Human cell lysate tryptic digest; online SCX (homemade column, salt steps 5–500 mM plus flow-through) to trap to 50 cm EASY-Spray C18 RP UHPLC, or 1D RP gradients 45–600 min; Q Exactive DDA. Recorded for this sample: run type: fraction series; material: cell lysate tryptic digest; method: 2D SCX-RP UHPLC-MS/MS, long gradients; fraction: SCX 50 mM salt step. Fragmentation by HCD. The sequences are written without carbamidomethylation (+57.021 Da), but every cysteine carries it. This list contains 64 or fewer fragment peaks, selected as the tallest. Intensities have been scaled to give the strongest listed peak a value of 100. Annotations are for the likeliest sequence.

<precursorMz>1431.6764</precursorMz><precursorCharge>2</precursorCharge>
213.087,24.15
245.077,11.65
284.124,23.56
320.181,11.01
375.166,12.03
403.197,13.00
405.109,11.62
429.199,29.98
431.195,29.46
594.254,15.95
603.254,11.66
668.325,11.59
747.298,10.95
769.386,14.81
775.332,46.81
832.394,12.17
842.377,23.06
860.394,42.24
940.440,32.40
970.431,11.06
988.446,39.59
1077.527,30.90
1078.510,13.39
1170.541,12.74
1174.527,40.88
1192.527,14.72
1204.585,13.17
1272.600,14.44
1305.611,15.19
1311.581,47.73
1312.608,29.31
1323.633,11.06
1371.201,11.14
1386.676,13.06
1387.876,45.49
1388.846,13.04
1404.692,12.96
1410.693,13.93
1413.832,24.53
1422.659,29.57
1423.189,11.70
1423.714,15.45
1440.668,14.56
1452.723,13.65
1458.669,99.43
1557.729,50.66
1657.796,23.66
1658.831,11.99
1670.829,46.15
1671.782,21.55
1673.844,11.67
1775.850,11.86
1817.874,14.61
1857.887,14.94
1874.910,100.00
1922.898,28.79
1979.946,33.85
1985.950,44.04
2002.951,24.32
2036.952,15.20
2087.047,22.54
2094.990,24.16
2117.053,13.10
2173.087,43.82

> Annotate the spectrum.
245.077 -> int DQ(deam), 320.181 -> y3, 405.109 -> int DQ(deam)C, 429.199 -> b4, 668.325 -> y7, 747.298 -> b7, 769.386 -> y8, 842.377 -> b8-H2O, 860.394 -> b8, 940.440 -> y11, 970.431 -> b9-H2O, 988.446 -> b9, 1078.510 -> y22-NH3++, 1174.527 -> y13, 1192.527 -> b11, 1305.611 -> b12, 1311.581 -> y14, 1386.676 -> b13-H2O, 1404.692 -> b13, 1422.659 -> precursor-H2O++, 1440.668 -> y15-H2O, 1458.669 -> y15, 1557.729 -> y16, 1670.829 -> y17, 1671.782 -> b15-NH3, 1775.850 -> b16, 1817.874 -> y18, 1874.910 -> y19, 1922.898 -> b17, 1979.946 -> b18, 1985.950 -> y20-NH3, 2002.951 -> y20, 2036.952 -> b19, 2173.087 -> y22

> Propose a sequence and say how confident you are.
LADQ(deam)CTGLQGFLVFHSFGGGTGSGFTSL - 99%

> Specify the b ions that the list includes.
b4, b7, b8, b9, b11, b12, b13, b16, b17, b18 and b19.

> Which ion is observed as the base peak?
m/z 1874.910: y19, the last 19 residues (GFLVFHSFGGGTGSGFTSL), charge 1+.

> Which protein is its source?
Tubulin alpha-1A chain (TUBA1A, Q71U36), residues 125 to 152 (not unique: other genes encoding it, 2).

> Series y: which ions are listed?
y3, y7, y8, y11, y13, y14, y15, y16, y17, y18, y19, y20 and y22.